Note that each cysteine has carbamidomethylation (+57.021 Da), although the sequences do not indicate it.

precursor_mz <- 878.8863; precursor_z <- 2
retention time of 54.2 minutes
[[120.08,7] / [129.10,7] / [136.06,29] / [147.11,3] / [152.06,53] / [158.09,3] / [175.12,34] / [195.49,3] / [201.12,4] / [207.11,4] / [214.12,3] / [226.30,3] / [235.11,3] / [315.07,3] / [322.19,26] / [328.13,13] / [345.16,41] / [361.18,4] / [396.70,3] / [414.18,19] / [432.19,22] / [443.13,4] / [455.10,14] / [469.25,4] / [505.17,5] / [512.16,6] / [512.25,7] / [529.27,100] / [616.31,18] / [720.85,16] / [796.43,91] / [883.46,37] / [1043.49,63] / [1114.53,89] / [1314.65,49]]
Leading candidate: S[+79.9663]FQSLACSPGLPAADR
How sure: 0.99
Runners-up: none
Calculated monoisotopic mass: 1755.7651 Da
Intensity explained: 74%
Bonds covered: 9 of 15
Protein match: PDZ and LIM domain protein 2 (PDLIM2, Q96JY6)
Order not shown by the fragments: S1-F2, S4-L5, P9-L11, P12-A13, A14-D15
Interpreted peaks: 120.08 is F immonium; 158.09 is y1-NH3; 175.12 is y1; 201.12 is int SL; 315.07 is b2; 345.16 is b3-H3PO4; 361.18 is y3; 432.19 is b4-H3PO4; 443.13 is b3; 512.16 is b4-H2O; 512.25 is y5-NH3; 529.27 is y5; 616.31 is b6-H3PO4; 796.43 is y8; 883.46 is y9; 1043.49 is y10; 1114.53 is y11; 1314.65 is y13

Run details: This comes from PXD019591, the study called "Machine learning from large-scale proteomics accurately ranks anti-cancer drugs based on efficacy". Species sampled: Homo sapiens. Conditions of this sample: material: cancer cell line. Protease for the digest: trypsin. Measured on Q Exactive Plus.